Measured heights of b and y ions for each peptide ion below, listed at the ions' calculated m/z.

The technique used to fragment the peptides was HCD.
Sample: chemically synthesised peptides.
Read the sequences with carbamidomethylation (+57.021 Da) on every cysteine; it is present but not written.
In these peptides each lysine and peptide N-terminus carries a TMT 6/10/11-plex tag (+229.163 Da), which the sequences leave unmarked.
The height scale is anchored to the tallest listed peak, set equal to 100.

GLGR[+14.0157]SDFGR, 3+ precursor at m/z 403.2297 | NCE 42
175.119 54 y1
232.140 19 y2
287.192 42 b1
314.211 4 b4++
357.727 1 b5++
379.209 100 y3
400.276 24 b2
404.707 6 y7++
415.240 63 b6++
457.297 21 b3
461.249 3 y8++
488.774 1 b7++
494.236 15 y4
581.268 25 y5

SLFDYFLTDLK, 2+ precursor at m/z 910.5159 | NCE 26
317.202 19 b1
376.276 44 y1
430.286 25 b2
489.360 91 y2
577.355 23 b3
604.387 13 y3
692.382 100 b4
705.434 25 y4
818.518 25 y5
855.445 28 b5
965.587 21 y6
1002.513 28 b6
1115.597 27 b7
1128.650 91 y7
1216.645 9 b8
1243.677 22 y8
1331.672 66 b9
1390.746 21 y9
1444.756 16 b10
1503.830 12 y10

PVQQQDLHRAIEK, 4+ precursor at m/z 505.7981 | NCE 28
328.205 7 y6+++
365.899 7 y7+++
376.276 11 y1
404.242 7 y8+++
423.274 11 y5++
426.291 70 b2
446.928 7 y9+++
468.263 7 b10+++
489.614 4 y10+++
491.803 41 y6++
505.958 78 b11+++
548.345 44 y7++
548.972 4 b12+++
554.350 48 b3
605.859 100 y8++
669.888 52 y9++
682.409 15 b4
733.917 30 y10++
925.494 4 b6

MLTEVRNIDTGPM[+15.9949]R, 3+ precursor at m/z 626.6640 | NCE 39
175.119 61 y1
361.211 25 b1
476.229 2 y4
480.281 21 b6++
537.302 13 b7++
575.342 26 b3
577.276 18 y5
587.803 14 y10++
593.844 9 b8++
651.358 100 b9++
692.303 4 y6
701.882 7 b10++
704.385 71 b4
730.392 49 b11++
778.919 6 b12++
803.453 11 b5
852.437 5 b13++

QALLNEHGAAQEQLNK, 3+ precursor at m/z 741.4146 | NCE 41
358.229 42 b1
376.276 40 y1
429.266 71 b2
490.319 56 y2
518.293 43 b7++
542.350 100 b3
546.804 70 b8++
582.322 27 b9++
603.403 32 y3
617.841 11 b10++
655.434 63 b4
662.862 1 y10++
681.870 6 b11++
731.461 18 y4
746.391 3 b12++
769.477 69 b5
860.504 15 y5
898.520 76 b6
988.562 6 y6
1035.578 3 b7
1059.600 7 y7
1092.600 3 b8
1130.637 3 y8
1163.637 1 b9
1187.658 6 y9

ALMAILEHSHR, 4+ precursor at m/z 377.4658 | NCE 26
175.119 11 y1
260.137 1 y6+++
268.638 23 y4++
297.831 1 y7+++
301.207 35 b1
312.178 5 y2
333.159 13 y5++
389.701 57 y6++
399.210 19 y3
414.291 100 b2
446.243 30 y7++
481.762 40 y8++
536.269 26 y4
545.332 38 b3
547.282 3 y9++
616.369 22 b4
665.311 24 y5
729.453 1 b5
778.395 20 y6
891.480 1 y7

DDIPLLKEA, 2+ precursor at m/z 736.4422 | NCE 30
345.197 23 b1
450.292 3 y6++
460.224 100 b2
573.308 55 b3
576.355 15 y3
627.397 29 b7++
670.361 2 b4
689.440 10 y4
691.918 44 b8++
783.445 9 b5
802.524 3 y5
896.529 7 b6
899.576 59 y6
1012.660 29 y7
1127.687 7 y8

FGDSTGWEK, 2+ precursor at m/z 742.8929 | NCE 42
376.276 74 y1
377.239 28 b1
434.260 16 b2
505.318 34 y2
549.287 100 b3
636.319 19 b4
691.398 11 y3
737.367 13 b5
748.419 20 y4
794.388 20 b6
849.467 6 y5
936.499 18 y6
980.468 9 b7
1051.526 2 y7
1108.547 8 y8
1109.510 8 b8

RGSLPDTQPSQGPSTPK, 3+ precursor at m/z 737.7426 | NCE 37
237.168 4 y2++
265.666 1 b3++
322.208 2 b4++
370.734 3 b5++
376.276 11 y1
379.734 4 y5++
386.271 4 b1
408.245 1 y6++
428.248 48 b6++
473.328 100 y2
478.772 8 b7++
530.325 3 b3
542.801 34 b8++
564.317 6 y9++
574.376 12 y3
591.327 5 b9++
634.843 8 b10++
643.409 9 b4
661.408 11 y4
698.873 7 b11++
727.383 6 b12++
740.462 2 b5
758.461 27 y5
815.482 35 y6
819.426 1 b14++
855.489 26 b6
943.541 4 y7
956.536 9 b7
1030.573 6 y8
1084.595 24 b8
1127.626 11 y9
1268.680 3 b10
1356.732 1 y11
1396.738 2 b11
1453.760 2 b12

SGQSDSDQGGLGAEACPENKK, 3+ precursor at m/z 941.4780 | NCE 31
317.202 11 b1
367.270 7 y2++
374.224 7 b2
376.276 23 y1
424.292 24 y3++
502.282 18 b3
537.340 67 y5++
589.314 8 b4
617.355 28 y6++
652.873 42 y7++
704.341 66 b5
717.395 20 y8++
733.534 7 y2
752.913 11 y9++
781.424 29 y10++
791.373 16 b6
837.966 9 y11++
847.577 10 y3
866.477 12 y12++
894.988 20 y13++
906.400 100 b7
959.017 63 y14++
976.619 6 y4
1016.530 7 y15++
1034.459 28 b8
1060.046 28 y16++
1073.672 86 y5
1091.480 12 b9
1148.502 33 b10
1161.076 6 y18++
1224.079 10 b20++
1225.105 9 y19++
1233.703 31 y6
1253.616 5 y20++
1261.586 21 b11
1304.740 26 y7
1318.607 8 b12
1389.644 7 b13
1433.782 10 y8
1504.819 5 y9
1518.687 14 b14
1561.841 5 y10
1589.724 7 b15
1749.755 6 b16

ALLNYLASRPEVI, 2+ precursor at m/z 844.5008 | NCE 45
132.102 2 y1
231.170 10 y2
301.207 100 b1
414.291 63 b2
457.266 10 y4
527.375 30 b3
616.372 2 b9++
641.418 64 b4
700.399 3 y6
729.419 1 b11++
771.436 7 y7
804.482 30 b5
884.520 3 y8
917.566 8 b6
988.603 4 b7
1047.583 5 y9
1075.635 2 b8
1161.626 6 y10
1274.710 5 y11
1387.794 2 y12

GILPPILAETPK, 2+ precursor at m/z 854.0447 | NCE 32
287.192 6 b1
376.276 4 y1
400.276 41 b2
473.328 48 y2
513.360 100 b3
549.342 1 y8++
574.376 17 y3
597.868 41 y9++
610.413 5 b4
654.410 1 y10++
703.419 8 y4
774.456 11 y5
820.549 9 b6
887.540 10 y6
933.633 8 b7
1000.624 2 y7
1004.671 4 b8
1097.677 12 y8
1133.713 9 b9
1194.729 69 y9
1234.761 11 b10
1307.814 9 y10

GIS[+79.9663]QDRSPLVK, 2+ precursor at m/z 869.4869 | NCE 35
287.192 24 b1
376.276 100 y1
400.276 30 b2
464.811 35 y6++
475.344 20 y2
522.324 4 y7++
527.250 5 b7++
586.353 10 y8++
588.428 4 y3
685.481 45 y4
772.513 24 y5
928.614 32 y6
1043.641 4 y7
1171.700 7 y8

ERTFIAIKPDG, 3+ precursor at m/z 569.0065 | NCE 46
191.066 8 y2
258.161 30 b2++
288.119 100 y3
308.684 23 b3++
359.213 22 b1
382.219 29 b4++
438.761 29 b5++
474.279 54 b6++
515.314 10 b2
530.821 14 b7++
616.362 6 b3
645.377 28 y4
673.903 1 y10++
709.450 1 b8++
758.461 5 y5
763.430 12 b4
815.490 1 b10++
829.498 8 y6
876.514 15 b5
942.582 2 y7
947.551 26 b6
1060.635 12 b7